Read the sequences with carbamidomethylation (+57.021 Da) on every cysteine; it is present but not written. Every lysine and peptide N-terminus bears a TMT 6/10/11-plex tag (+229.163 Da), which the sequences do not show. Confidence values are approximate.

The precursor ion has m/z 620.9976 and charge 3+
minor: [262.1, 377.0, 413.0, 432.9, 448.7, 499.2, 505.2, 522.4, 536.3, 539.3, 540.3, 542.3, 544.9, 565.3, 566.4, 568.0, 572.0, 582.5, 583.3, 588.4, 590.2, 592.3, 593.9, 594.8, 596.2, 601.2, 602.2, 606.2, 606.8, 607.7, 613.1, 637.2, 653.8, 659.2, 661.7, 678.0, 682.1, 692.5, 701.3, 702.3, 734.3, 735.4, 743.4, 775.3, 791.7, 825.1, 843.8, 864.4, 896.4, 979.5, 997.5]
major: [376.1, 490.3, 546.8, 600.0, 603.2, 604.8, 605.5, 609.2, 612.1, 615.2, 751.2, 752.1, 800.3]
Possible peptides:
- EYVGFATLPN[+0.9840]QVHR [85%]
- EYVGFATLPNQ[+0.9840]VHR [10%]
Same sequence; the site is what is uncertain.
Modifications: deamidation on N10; Chemical formula: C82[13C]4H130N21[15N]O24; Theoretical neutral mass: 1859.9733 Da; Cleavages seen: 8 of 13; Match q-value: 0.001; Residues whose order the peaks leave open: E1-G4, F5-A6, Q11-V12
Annotated peaks, taking the likeliest candidate: 751.2 = y6, 604.8 = b9²⁺, 376.1 = y6²⁺, 490.3 = b7-H2O²⁺, 752.1 = y6 isotope, 546.8 = b8-H2O²⁺, 615.2 = p-H2O³⁺, 603.2 = b3-H2O, 499.2 = b7²⁺, 843.8 = b13²⁺, 997.5 = b7, 637.2 = y5-NH3, 896.4 = b6, 432.9 = y7²⁺, 775.3 = b12²⁺, 539.3 = y4, 864.4 = y7, 734.3 = y6-NH3, 592.3 = y10²⁺

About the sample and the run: The study's record names Homo sapiens and Mus musculus. The study asks how loss or mutation of the proteasome shuttle UBQLN2, linked to familial ALS/FTD, changes the proteome of mouse neural tissue. This dataset is one TMT10-plex of hippocampus from Ubqln2 knockout and wild-type littermate male mice. It was split into 12 high-pH reversed-phase fractions, each analysed by SPS-MS3. Conditions of this sample: material: hippocampus; tmt channels: Ubqln2 knockout and wild type littermates mixed; method: TMT10-plex SPS-MS3, Orbitrap Fusion; fraction: 5. Digestion protease: trypsin. Which fragmentation method? CID. Fragment m/z values are accurate only to about 0.5.